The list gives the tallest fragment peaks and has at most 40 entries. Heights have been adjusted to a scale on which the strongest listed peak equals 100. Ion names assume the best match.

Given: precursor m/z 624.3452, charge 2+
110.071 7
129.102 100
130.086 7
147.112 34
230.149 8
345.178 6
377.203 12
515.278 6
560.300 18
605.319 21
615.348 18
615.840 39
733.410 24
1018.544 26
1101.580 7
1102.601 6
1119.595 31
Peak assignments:
147.112	y_1
377.203	y_3
605.319	y_5
733.410	y_6
1018.544	y_9
1119.595	y_10
560.300	y_10++
230.149	b_2
345.178	b_3
515.278	b_5
1101.580	b_10
129.102	y_1-H2O
130.086	y_1-NH3
615.348	precursor-H2O++
615.840	precursor-NH3++
Possible peptides:
#1 KTDAVKVETEK - high
Chemical formula: C53H94N14O20; Calculated mass: 1246.6769 Da; Mass error: -0.8 ppm; Matched intensity: 97%; Backbone bonds with an ion: 7 of 10

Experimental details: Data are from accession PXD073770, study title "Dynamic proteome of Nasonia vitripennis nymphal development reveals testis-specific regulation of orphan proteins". Sample source (organism): Nasonia vitripennis. Digestion protease: trypsin. Spectra from Q Exactive HF.